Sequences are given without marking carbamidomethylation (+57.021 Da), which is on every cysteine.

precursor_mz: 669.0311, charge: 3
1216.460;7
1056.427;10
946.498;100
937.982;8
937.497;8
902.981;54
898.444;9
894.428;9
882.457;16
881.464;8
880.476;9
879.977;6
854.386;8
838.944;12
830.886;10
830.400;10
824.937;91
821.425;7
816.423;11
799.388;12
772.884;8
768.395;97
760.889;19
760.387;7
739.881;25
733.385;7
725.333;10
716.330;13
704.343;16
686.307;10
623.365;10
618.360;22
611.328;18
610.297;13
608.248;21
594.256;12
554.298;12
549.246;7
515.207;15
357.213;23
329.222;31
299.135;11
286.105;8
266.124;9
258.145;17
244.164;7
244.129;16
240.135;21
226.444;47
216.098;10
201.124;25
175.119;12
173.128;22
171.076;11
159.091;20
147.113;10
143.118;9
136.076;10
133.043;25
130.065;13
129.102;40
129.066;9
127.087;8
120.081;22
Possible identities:
- ISGVIGPYRETVDSVERK - almost certain, 99%
Modifications: none
Theoretical neutral mass: 2004.0640 Da
Explained intensity: 51%
Bonds covered: 9 of 17
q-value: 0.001
Measured neutral mass: 2004.071 Da
Stretches of unproven order: P7-V12, S14-R17
Ions assigned:
y1-H2O	129.102
Imm-Y	136.076
y1	147.113
a2	173.128
b2	201.124
b3-H2O	240.135
internal SGV	244.129
b3	258.145
b4	357.213
y5	618.360
y6	733.385
y12++	739.881
y13++	768.395
y14-NH3++	816.423
y14++	824.937
y16++	902.981
y17-H2O++	937.497
y17-NH3++	937.982
y17++	946.498

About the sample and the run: This sample is of Homo sapiens origin. Sample conditions: material: decellularized placental extracellular matrix. Digested with trypsin. Which instrument? Orbitrap Exploris 480.